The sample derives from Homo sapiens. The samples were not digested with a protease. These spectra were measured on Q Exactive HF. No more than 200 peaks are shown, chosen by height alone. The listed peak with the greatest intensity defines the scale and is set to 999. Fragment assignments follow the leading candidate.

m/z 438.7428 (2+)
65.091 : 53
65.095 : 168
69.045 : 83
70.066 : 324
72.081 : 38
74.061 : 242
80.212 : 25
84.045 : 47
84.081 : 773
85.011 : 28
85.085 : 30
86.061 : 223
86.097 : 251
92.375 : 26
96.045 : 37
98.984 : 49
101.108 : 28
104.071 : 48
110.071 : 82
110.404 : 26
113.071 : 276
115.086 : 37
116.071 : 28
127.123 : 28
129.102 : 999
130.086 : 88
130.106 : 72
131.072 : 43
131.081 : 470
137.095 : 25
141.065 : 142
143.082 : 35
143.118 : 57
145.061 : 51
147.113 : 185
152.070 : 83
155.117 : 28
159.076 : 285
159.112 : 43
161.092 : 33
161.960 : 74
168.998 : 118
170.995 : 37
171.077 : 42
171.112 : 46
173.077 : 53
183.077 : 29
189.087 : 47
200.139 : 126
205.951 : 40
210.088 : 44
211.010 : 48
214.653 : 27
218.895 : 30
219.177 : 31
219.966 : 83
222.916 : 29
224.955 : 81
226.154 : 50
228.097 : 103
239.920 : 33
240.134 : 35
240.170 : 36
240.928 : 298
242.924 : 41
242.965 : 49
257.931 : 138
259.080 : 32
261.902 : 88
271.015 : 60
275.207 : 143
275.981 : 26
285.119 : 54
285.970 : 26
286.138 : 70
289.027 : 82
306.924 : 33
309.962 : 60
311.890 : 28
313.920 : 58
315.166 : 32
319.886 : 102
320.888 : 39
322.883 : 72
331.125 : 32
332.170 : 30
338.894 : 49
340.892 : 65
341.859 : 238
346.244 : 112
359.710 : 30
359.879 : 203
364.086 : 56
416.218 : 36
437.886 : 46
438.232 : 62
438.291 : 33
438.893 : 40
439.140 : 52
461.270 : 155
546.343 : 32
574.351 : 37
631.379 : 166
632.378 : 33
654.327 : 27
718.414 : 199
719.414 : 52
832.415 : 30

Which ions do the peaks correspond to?
74.061 [imm(T)] | 84.081 [imm(K-NH3)] | 85.085 [imm(K-NH3)+i] | 86.097 [imm(L/I)] | 101.108 [imm(K)] | 129.102 [y1-H2O] | 130.086 [y1-NH3] | 130.106 [y1-H2O+i] | 131.081 [a2] | 141.065 [b2-H2O] | 147.113 [y1] | 159.076 [b2] | 228.097 [b3-H2O] | 275.207 [y2] | 285.119 [b4-H2O] | 286.138 [internal-GID] | 315.166 [internal-DAK] | 346.244 [y3] | 359.710 [y7^2] | 416.218 [b5] | 461.270 [y4] | 574.351 [y5] | 631.379 [y6] | 632.378 [y6+i] | 718.414 [y7] | 719.414 [y7+i]

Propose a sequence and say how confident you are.
GTSGIDAKK - 99%